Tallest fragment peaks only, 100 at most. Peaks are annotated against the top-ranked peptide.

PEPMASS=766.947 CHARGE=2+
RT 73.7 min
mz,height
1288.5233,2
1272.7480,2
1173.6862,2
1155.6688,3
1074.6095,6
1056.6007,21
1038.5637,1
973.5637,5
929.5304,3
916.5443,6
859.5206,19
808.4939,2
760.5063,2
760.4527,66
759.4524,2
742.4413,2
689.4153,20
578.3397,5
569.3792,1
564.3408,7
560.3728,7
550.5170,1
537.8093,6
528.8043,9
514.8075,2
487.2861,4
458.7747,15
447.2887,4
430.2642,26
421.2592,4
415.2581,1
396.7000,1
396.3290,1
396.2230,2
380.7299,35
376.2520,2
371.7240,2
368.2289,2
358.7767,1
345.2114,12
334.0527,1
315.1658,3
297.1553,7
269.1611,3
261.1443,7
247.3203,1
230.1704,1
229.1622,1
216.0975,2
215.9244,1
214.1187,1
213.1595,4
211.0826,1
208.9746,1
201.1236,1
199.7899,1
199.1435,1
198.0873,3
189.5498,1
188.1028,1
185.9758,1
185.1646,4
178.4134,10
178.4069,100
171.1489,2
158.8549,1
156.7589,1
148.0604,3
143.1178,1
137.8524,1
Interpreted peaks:
* 148.0604 = y(1)
* 198.0873 = int GGT-H2O
* 214.1187 = int VGG
* 216.0975 = int GGT
* 261.1443 = y(2)
* 315.1658 = int VGGT
* 376.2520 = b(1)
* 447.2887 = b(2)
* 560.3728 = b(3)
* 689.4153 = b(4)
* 742.4413 = b(5)-H2O
* 760.4527 = b(5)
* 859.5206 = b(6)
* 916.5443 = b(7)
* 973.5637 = b(8)
* 1056.6007 = b(9)-H2O
* 1074.6095 = b(9)
* 1155.6688 = b(10)-H2O
* 1173.6862 = b(10)
* 1272.7480 = b(11)
Rank 1: (tmtpro)-AALEAVGGTVVLE (confidence 99%)
Modified residues: a TMTpro tag on the N-terminus
Chemical formula: C62[13C]7H118N14[15N]2O22
Calculated mass: 1531.8782 Da
Intensity explained: 38%
Bonds covered: 12 of 12
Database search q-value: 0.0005
Source protein: Large ribosomal subunit protein bL12m (MRPL12, P52815)
Species: Homo sapiens
Observed mass: 1531.879 Da

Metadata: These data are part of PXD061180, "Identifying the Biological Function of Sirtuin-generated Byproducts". Sample from Homo sapiens. Conditions of this sample: strain: HCT116; material: cell lysate; extract: soluble fraction after 48-58 °C heat gradient; multiplexed treatments: water control, O-acetyl-ADP-ribose, ADP-ribose, nicotinamide, NAD, AMP (1 mM each). Digestion: trypsin. Spectra were recorded on Orbitrap Fusion Lumos using HCD fragmentation.